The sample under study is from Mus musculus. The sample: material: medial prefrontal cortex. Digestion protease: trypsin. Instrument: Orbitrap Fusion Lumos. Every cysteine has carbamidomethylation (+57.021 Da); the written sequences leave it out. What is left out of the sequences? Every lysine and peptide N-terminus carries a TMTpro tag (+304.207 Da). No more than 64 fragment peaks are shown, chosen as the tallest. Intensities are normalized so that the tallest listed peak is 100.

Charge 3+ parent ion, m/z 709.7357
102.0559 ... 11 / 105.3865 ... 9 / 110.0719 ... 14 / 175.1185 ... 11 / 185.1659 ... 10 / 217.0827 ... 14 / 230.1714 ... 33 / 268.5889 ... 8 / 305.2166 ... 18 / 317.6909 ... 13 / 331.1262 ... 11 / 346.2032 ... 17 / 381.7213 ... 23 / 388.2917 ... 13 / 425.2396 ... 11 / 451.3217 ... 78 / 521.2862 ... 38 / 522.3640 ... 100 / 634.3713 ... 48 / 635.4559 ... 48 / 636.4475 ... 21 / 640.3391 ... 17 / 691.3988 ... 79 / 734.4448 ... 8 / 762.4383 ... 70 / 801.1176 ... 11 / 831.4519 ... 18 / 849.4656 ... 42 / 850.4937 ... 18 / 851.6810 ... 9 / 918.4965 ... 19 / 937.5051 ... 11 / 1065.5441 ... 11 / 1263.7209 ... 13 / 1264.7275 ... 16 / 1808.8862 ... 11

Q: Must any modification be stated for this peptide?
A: No reportable modification.

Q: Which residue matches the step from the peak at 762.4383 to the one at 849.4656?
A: The difference is 87.0273, which corresponds to serine (S), residue mass 87.0320.

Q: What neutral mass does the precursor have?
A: A neutral mass of 2126.185 Da follows from (m/z − 1.00728) × 3.

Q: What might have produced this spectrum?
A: SELGASSENVDVIAK
Conf.: 0.99
Other possibilities: nothing close

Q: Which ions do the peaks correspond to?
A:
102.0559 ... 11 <immonium E> / 105.3865 ... 9 <?> / 110.0719 ... 14 <?> / 175.1185 ... 11 <?> / 185.1659 ... 10 <?> / 217.0827 ... 14 <internal SE> / 230.1714 ... 33 <?> / 268.5889 ... 8 <?> / 305.2166 ... 18 <cleaved tag> / 317.6909 ... 13 <?> / 331.1262 ... 11 <internal SEN> / 346.2032 ... 17 <?> / 381.7213 ... 23 <?> / 388.2917 ... 13 <?> / 425.2396 ... 11 <?> / 451.3217 ... 78 <y(1)> / 521.2862 ... 38 <b(2)> / 522.3640 ... 100 <y(2)> / 634.3713 ... 48 <b(3)> / 635.4559 ... 48 <?> / 636.4475 ... 21 <?> / 640.3391 ... 17 <?> / 691.3988 ... 79 <b(4)> / 734.4448 ... 8 <a(5)> / 762.4383 ... 70 <b(5)> / 801.1176 ... 11 <?> / 831.4519 ... 18 <b(6)-H2O> / 849.4656 ... 42 <b(6)> / 850.4937 ... 18 <?> / 851.6810 ... 9 <?> / 918.4965 ... 19 <b(7)-H2O> / 937.5051 ... 11 <?> / 1065.5441 ... 11 <b(8)> / 1263.7209 ... 13 <?> / 1264.7275 ... 16 <?> / 1808.8862 ... 11 <?>